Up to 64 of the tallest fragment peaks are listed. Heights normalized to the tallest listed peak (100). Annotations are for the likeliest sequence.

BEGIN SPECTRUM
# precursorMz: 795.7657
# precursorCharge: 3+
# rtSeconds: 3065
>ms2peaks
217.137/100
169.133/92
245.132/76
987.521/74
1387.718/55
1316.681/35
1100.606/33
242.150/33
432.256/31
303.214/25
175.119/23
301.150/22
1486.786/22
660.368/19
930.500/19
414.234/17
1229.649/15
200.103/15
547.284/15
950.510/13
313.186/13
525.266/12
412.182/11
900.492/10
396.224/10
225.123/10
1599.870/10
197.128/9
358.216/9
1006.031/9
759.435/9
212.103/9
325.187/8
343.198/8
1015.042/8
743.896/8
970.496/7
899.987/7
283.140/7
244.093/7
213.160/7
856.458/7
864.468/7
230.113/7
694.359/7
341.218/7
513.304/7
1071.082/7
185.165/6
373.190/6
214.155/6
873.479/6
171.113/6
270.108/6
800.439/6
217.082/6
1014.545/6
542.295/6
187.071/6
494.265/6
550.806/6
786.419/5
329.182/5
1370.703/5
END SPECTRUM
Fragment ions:
- 175.119: y1 +R
- 303.214: y2 +K
- 432.256: y3 +E
- 547.284: y4 +D
- 660.368: y5 +L
- 759.435: y6 +V
- 873.479: y7 +N
- 930.500: y8 +G
- 987.521: y9 +G
- 494.265: y9++
- 1100.606: y10 +L
- 550.806: y10++
- 1229.649: y11 +E
- 1316.681: y12 +S
- 1387.718: y13 +A
- 694.359: y13++
- 1486.786: y14 +V
- 743.896: y14++
- 1599.870: y15 +L
- 800.439: y15++
- 864.468: y16++ +Q
- 899.987: y17++ +A
- 950.510: y18++ +T
- 1014.545: y19++ +Q
- 1071.082: y20++ +L
- 245.132: b2 +LM
- 358.216: b3 +L
- 786.419: b7
- 856.458: y7-NH3
- 970.496: y9-NH3
- 542.295: y10-NH3++
- 1370.703: y13-NH3
- 1006.031: y19-NH3++
- 217.137: a2
- 171.113: int(VA)
- 185.165: int(LV-CO)
- 200.103: int(AQ)
- 212.103: int(QT-H2O)
- 213.160: int(LV)
- 214.155: int(LQ-CO)
- 217.082: int(SE)
- 230.113: int(QT)
- 242.150: int(LQ)
- 283.140: int(QTA-H2O)
- 301.150: int(QTA)
- 313.186: int(AQL)
- 325.187: int(LQT-H2O)
- 341.218: int(QLV)
- 343.198: int(LQT)
- 373.190: int(MLQ)
- 414.234: int(LQTA)
- 900.492: y17++ isotope
- 1015.042: y19++ isotope
Hits:
  LMLQTAQLVASELGGNVLDEKR (confidence 99%)
Modified residues: none
Formula: C102H177N29O34S
Monoisotopic mass: 2384.2733 Da
Precursor error: +0.8 ppm
Explained intensity: 84%
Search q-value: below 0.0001
Source protein: Cell division protein ZipA (zipA, B6EJQ7)
Species: Aliivibrio salmonicida
Observed mass: 2384.275 Da

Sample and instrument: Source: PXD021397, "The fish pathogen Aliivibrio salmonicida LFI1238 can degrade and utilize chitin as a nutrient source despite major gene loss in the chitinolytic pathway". The material is from Aliivibrio salmonicida LFI1238. The sample: strain: LFI1238; medium: minimal medium with 1% beta-chitin as sole carbon source; time: mid-exponential phase. The proteins underwent trypsin digestion. Instrument: Q Exactive (fragmentation by HCD).